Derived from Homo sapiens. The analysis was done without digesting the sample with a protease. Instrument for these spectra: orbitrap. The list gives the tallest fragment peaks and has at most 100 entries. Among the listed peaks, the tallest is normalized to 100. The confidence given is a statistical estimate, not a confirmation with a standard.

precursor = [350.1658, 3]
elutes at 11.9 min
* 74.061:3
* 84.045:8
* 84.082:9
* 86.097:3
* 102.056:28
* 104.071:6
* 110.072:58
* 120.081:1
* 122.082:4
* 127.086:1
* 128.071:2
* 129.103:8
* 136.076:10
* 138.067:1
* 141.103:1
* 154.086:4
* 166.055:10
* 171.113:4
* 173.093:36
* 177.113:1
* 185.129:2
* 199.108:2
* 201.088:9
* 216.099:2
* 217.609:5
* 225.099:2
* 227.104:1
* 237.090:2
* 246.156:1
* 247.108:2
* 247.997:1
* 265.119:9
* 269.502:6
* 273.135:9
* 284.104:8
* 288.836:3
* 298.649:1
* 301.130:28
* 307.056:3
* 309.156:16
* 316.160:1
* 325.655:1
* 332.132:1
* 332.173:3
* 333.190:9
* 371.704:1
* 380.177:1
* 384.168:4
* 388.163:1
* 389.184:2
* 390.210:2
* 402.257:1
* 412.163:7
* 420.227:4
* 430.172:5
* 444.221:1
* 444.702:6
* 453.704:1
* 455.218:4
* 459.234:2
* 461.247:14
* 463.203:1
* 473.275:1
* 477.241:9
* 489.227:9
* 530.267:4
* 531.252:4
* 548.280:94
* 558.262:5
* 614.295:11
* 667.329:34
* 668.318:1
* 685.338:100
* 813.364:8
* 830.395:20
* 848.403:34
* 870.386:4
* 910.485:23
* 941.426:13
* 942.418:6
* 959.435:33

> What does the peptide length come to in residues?
Residue count: 9.

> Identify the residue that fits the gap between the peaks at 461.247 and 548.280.
Observed 87.033, residue mass 87.032, matched to serine (S).

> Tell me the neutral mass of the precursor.
Result 1047.476 Da; calc: (m/z − 1.00728) × 3.

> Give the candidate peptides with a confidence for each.
AEYHSQSRA - near certain

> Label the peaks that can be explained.
immonium E-H2O = 84.05 | immonium E = 102.06 | immonium H = 110.07 | immonium Y = 136.08 | a2 = 173.09 | b2 = 201.09 | internal-SQ = 216.10 | internal-HS = 225.10 | y2 = 246.16 | internal-YH-CO = 273.14 | internal-YH = 301.13 | y3-NH3 = 316.16 | y3 = 333.19 | internal-YHS = 388.16 | internal-EYH-H2O = 412.16 | internal-EYH = 430.17 | y4-NH3 = 444.22 | internal-SQSR = 459.23 | y4 = 461.25 | y8++ = 489.23 | y5-H2O = 530.27 | y5-NH3 = 531.25 | y5 = 548.28 | y6-H2O = 667.33 | y6-NH3 = 668.32 | y6 = 685.34 | y7-H2O = 830.40 | y7 = 848.40 | b8-H2O = 941.43 | b8 = 959.44

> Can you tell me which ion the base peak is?
The identity of the m/z 685.338 peak is y6: the last 6 residues (HSQSRA), charge 1+.

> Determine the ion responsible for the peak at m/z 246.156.
It is y2 at m/z 246.156: the last 2 residues (RA), charge 1+.

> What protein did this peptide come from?
Abnormal spindle-like microcephaly-associated protein (ASPM, Q8IZT6), residues 2809 to 2817.